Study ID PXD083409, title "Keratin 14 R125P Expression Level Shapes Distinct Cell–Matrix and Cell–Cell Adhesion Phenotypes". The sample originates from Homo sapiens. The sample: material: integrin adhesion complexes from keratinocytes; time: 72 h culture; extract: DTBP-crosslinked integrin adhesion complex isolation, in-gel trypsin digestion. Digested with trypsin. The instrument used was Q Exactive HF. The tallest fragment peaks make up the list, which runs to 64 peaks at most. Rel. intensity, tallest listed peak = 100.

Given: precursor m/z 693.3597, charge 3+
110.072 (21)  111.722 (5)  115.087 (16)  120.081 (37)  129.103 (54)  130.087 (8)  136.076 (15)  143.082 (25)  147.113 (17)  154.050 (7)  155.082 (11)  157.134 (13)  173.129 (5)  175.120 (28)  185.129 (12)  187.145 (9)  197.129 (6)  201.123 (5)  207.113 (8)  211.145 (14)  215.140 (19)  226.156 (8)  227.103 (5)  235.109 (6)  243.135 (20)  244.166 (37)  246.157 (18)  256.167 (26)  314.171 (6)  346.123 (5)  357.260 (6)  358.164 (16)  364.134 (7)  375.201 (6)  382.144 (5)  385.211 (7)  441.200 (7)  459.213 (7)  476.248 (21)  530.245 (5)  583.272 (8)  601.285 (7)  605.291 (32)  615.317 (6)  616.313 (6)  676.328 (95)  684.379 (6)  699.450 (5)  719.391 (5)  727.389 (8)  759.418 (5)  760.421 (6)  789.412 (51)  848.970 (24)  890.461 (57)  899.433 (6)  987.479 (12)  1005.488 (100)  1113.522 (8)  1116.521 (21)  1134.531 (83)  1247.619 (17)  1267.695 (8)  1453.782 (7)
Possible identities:
- FSM(ox)PGFKGEGPEVDVKLPK	0.90
Mods: oxidation on M3
Chemical formula: C95H148N22O28S
Calculated mass: 2077.0554 Da
Error: +0.9 ppm
Source protein: Neuroblast differentiation-associated protein AHNAK (AHNAK, Q09666)
Species: Homo sapiens
Order taken from the database: F1-S2, P4-K7, G8-V13, D14-L17
Labelled peaks: 120.08 (F immonium), 129.10 (y1-H2O), 130.09 (y1-NH3), 147.11 (y1), 207.11 (a2), 226.16 (y2-H2O), 235.11 (b2), 244.17 (y2), 364.13 (b3-H2O), 382.14 (b3), 699.45 (y6), 848.97 (y16^2), 1267.70 (y12)